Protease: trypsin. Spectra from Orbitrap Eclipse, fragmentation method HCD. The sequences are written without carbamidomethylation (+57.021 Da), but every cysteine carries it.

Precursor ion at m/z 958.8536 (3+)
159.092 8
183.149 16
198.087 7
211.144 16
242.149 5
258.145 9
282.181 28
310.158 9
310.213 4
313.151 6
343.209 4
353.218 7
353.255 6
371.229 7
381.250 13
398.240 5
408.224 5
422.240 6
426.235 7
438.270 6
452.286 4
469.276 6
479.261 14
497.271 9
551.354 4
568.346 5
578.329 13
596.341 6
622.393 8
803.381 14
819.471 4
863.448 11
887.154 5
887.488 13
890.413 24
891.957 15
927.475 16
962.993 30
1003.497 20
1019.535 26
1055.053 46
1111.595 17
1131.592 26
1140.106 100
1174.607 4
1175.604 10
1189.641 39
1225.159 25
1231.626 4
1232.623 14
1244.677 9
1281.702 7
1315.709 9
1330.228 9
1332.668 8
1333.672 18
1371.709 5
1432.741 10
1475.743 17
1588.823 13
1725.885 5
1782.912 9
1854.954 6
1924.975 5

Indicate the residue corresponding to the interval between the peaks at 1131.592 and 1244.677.
gap=113.085; residue=leucine or isoleucine (L/I); residue mass=113.084

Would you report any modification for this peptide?
The answer is no.

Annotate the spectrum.
y3: 343.209
y8: 803.381
y9: 890.413
y10: 1003.497
y11: 1131.592
y12: 1244.677
y13: 1315.709
y14: 1475.743
y15: 1588.823
y16: 1725.885
y16^2: 863.448
y17: 1782.912
y17^2: 891.957
y18^2: 927.475
y19: 1924.975
y19^2: 962.993
y20^2: 1019.535
y21^2: 1055.053
y22^2: 1111.595
y23^2: 1140.106
y24^2: 1189.641
y25^2: 1225.159
y26^2: 1281.702
y27^2: 1330.228
y27^3: 887.154
b4: 313.151
b5: 426.235
b6: 497.271
b7: 596.341
b3-H2O: 198.087
b5-H2O: 408.224
b6-H2O: 479.261
b7-H2O: 578.329
b10-H2O: 819.471
a5: 398.240
a6: 469.276
a7: 568.346
int PL-CO: 183.149
int PL: 211.144
int GLA: 242.149
int LSG: 258.145
int APL: 282.181
int APLA: 353.218
int PLAV: 381.250
int PLAVG: 438.270
int PLAVGL: 551.354
y27^3 iso1: 887.488

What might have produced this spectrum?
GSAPLAVGLAIAAGHLCAIKLSGASMNPAR
Certainty: high